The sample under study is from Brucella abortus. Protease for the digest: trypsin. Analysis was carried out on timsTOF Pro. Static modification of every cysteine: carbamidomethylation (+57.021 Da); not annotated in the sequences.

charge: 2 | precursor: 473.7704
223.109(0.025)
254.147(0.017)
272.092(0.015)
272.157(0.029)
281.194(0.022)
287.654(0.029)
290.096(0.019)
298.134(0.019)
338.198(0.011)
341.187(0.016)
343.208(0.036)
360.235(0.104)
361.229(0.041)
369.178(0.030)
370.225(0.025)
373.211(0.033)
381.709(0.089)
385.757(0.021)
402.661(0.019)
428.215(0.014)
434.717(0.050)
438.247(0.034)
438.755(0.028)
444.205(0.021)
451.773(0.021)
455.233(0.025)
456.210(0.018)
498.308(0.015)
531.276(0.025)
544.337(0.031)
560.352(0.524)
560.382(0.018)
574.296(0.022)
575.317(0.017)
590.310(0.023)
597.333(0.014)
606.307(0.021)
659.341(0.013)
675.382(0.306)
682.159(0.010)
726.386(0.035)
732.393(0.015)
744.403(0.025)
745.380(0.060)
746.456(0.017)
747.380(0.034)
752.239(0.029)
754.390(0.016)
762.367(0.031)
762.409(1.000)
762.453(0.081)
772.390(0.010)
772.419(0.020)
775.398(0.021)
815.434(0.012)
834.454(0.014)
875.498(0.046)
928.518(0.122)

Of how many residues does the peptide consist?
The peptide is 9 residues long.

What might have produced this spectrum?
ALSDSLGKR (high, 99%)

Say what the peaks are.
{"254.147": "b3-18", "272.157": "b3", "290.096": "int. SDS", "338.198": "y6^2", "343.208": "y3-17", "360.235": "y3", "369.178": "b4-18", "381.709": "y7^2", "438.247": "y8^2", "456.210": "b5-18", "560.352": "y5", "675.382": "y6", "744.403": "y7-18", "745.380": "y7-17", "762.409": "y7", "772.419": "b8", "875.498": "y8"}

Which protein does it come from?
NADH-quinone oxidoreductase (nuoG, Q57DU5), residues 600 to 608.